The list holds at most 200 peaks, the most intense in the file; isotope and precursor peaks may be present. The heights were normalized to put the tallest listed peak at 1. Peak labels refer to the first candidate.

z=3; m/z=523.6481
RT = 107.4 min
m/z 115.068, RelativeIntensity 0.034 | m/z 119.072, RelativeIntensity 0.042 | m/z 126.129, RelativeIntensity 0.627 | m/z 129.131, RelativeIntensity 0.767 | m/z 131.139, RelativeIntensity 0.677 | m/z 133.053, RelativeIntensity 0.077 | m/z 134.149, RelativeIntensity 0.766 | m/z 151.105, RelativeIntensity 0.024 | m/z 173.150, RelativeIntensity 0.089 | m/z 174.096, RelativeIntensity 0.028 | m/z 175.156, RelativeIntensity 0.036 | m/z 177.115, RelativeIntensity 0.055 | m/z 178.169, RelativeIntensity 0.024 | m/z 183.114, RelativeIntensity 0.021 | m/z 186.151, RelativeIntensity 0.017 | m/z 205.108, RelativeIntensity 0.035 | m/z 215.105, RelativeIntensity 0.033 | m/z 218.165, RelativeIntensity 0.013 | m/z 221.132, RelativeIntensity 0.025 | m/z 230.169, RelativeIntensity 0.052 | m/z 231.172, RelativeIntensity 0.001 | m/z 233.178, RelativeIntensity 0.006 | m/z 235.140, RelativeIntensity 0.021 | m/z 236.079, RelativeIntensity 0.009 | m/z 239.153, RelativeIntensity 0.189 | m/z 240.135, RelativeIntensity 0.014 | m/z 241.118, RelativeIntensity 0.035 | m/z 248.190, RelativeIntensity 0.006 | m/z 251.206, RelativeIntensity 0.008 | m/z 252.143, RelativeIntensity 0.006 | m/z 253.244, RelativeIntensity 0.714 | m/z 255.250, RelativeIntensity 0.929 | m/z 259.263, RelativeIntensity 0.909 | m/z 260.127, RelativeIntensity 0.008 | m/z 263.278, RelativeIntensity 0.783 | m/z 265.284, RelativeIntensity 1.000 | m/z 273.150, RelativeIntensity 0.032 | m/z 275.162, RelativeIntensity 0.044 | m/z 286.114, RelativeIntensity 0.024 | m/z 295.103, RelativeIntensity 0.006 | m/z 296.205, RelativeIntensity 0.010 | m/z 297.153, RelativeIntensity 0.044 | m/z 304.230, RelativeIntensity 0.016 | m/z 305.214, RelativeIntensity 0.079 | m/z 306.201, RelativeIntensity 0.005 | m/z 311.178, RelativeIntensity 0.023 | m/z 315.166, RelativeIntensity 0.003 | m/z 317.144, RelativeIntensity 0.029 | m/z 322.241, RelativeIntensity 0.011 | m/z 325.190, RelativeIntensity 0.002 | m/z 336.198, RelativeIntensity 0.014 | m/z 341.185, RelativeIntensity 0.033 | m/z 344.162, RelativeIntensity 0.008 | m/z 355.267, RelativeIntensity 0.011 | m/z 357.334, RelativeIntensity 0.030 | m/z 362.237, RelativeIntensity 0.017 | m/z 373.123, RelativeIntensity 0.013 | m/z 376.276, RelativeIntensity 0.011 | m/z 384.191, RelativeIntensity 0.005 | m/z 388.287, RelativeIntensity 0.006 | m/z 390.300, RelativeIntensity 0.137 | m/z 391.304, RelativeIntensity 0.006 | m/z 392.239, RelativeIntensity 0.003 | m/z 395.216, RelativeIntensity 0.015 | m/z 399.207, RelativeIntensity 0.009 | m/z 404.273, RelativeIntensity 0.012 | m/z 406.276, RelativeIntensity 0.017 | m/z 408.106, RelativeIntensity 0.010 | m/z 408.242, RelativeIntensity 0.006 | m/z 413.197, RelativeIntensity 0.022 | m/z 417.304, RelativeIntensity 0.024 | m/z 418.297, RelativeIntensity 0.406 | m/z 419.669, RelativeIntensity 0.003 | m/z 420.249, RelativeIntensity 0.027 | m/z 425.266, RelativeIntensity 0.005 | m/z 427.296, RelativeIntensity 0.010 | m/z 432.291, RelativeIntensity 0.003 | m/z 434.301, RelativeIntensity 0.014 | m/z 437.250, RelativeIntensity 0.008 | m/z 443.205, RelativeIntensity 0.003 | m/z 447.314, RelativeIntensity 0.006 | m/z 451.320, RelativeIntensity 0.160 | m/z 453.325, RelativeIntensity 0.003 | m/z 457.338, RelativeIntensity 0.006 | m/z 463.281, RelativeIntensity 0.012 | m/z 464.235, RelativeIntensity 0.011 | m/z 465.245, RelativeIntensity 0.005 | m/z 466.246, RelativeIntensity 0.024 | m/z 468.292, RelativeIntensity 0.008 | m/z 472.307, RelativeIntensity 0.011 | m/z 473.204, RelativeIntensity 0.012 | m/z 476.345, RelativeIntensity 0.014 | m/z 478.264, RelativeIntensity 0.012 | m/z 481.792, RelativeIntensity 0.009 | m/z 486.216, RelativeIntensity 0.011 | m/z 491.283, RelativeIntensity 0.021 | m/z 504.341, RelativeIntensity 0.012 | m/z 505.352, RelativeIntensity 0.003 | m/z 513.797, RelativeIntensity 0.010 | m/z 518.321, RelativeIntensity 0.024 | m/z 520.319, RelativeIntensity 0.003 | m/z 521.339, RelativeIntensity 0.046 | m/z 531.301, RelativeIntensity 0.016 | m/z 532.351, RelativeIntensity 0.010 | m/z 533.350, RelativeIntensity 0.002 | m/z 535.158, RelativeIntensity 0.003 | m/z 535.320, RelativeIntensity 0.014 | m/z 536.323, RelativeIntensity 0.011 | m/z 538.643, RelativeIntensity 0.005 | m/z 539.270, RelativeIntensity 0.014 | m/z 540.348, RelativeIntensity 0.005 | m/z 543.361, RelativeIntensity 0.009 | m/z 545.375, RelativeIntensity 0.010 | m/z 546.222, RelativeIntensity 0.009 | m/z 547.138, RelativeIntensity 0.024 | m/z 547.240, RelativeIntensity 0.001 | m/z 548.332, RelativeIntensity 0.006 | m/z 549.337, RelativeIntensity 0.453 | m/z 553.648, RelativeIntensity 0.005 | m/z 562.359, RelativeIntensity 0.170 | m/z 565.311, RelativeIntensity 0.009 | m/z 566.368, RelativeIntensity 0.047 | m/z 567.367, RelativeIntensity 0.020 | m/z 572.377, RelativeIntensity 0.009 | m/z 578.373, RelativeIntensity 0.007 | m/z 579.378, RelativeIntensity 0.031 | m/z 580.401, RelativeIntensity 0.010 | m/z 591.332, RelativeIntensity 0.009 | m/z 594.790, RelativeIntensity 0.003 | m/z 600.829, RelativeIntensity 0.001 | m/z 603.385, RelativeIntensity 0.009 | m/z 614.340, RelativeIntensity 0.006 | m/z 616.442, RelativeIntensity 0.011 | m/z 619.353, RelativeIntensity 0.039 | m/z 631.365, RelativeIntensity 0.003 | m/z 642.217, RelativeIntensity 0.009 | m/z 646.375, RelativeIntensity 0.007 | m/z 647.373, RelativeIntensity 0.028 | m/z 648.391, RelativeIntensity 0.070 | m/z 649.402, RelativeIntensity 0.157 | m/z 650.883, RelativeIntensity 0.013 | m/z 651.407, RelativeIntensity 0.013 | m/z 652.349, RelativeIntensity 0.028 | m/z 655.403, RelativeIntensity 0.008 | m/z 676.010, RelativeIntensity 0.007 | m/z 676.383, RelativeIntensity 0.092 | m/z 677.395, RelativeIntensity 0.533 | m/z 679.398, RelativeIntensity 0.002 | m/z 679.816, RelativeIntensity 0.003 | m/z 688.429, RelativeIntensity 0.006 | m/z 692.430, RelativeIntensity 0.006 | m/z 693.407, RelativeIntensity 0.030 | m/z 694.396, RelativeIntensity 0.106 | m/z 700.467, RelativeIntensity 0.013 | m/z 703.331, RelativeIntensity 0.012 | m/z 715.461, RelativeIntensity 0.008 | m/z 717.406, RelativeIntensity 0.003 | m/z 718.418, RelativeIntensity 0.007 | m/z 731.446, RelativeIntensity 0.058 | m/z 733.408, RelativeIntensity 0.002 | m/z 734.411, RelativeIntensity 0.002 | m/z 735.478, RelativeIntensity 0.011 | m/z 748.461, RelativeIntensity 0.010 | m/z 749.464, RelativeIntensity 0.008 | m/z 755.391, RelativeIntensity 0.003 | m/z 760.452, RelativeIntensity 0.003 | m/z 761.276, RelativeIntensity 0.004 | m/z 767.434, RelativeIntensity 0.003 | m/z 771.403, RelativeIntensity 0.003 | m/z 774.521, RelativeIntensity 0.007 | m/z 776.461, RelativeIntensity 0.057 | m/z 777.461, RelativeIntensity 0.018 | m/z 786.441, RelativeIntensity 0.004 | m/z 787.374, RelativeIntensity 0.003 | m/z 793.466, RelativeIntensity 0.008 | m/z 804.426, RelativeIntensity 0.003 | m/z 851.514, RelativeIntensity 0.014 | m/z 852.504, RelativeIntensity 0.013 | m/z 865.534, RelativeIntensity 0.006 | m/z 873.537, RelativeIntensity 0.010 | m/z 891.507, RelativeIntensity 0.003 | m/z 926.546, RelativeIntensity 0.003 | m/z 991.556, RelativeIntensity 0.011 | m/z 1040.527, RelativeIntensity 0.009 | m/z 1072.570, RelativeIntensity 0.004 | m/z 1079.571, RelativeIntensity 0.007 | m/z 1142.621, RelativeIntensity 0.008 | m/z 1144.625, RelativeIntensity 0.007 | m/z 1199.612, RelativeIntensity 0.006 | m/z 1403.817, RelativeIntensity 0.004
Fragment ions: reporter ion = 129.131; reporter ion = 134.149; reporter ion = 131.139; reporter ion = 126.129; b3 = 677.395; b2 = 549.337; b1 = 418.297; y2-NH3 = 562.359; y1 = 451.320; a3 = 649.402; a1 = 390.300; y3 = 694.396; y3-H2O = 676.383; intact tag = 305.214; b4 = 776.461; a2 = 521.339; y2 = 579.378; b4 isotope = 777.461; y4 = 793.466; a1 isotope = 391.304
Suggested sequence: [TMTpro]-IMQVVDQK[TMTpro] - 99%
Molecular formula: C57[13C]14H123N13[15N]4O19S
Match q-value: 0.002
Source protein: Acid ceramidase (Asah1, A0A9J7EZ11)
Residues: 148-155
Protein's organism: Cricetulus griseus
Precursor neutral mass: 1567.922 Da
Order taken from the database: none

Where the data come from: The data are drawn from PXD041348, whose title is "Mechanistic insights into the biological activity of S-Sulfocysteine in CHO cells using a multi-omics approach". This sample is of Cricetulus griseus origin. Enzyme: trypsin. Source instrument: timsTOF Pro.